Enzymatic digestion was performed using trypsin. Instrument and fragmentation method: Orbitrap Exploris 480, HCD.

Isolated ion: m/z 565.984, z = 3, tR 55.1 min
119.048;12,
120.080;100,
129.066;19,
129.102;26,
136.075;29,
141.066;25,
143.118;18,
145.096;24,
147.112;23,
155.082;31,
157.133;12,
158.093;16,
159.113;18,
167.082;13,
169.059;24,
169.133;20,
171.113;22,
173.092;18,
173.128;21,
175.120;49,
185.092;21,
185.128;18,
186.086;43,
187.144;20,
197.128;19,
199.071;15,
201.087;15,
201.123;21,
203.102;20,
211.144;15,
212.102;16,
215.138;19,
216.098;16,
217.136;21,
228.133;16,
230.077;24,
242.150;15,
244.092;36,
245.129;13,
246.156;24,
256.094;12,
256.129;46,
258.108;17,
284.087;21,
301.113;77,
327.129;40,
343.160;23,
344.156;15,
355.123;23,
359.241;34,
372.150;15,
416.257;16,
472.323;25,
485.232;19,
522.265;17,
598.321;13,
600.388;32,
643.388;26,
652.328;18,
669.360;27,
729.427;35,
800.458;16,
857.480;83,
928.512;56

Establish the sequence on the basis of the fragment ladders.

Precursor m/z 565.984, charge 3+, neutral mass 1694.930 Da.

y ions, from the C-terminus, starting at water plus a proton (19.018):
y1 175.120: +156.102 = R
y2 246.156: +71.036 = A
y3 359.241: +113.085 = L/I
y4 472.323: +113.082 = L/I
y5 600.388: +128.065 = Q
y6 729.427: +129.039 = E
y7 800.458: +71.031 = A
y8 857.480: +57.022 = G
y9 928.512: +71.032 = A
Between the last y ion and the whole peptide (MH+): 767.43 = a stretch that the mass alone does not identify

Here is the b series, read from the N-terminus and starting from a proton (1.007):
b2 244.092: +243.085 = a mass that would fit D + Q, or E + N, or G + W
b3 343.160: +99.068 = V
b5 485.232: +142.072 = maybe A + A
b6 598.321: +113.089 = L/I
b7 669.360: +71.039 = A

The complement of y 928.512 lies 99.07 from b 669.360: V

Together the steps give [243.085 Da]V[142.072 Da]LAVAGAEQLLAR, with each open stretch written as its mass. Each L may be isoleucine.

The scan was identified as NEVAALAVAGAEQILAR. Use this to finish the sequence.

243.085: NE, 243.086 by calculation
142.072: AA, 142.074 by calculation
Total: 1694.932 Da calculated, 1694.930 Da from the precursor.

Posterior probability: 0.99
Fragment assignments: 158.09 y1-NH3 | 175.12 y1 | 216.10 a2 | 228.13 internal-VAG | 242.15 internal-VAA | 244.09 b2 | 246.16 y2 | 258.11 internal-GAE | 343.16 b3 | 359.24 y3 | 472.32 y4 | 485.23 b5 | 598.32 b6 | 600.39 y5 | 652.33 b7-NH3 | 669.36 b7 | 729.43 y6 | 800.46 y7 | 857.48 y8 | 928.51 y9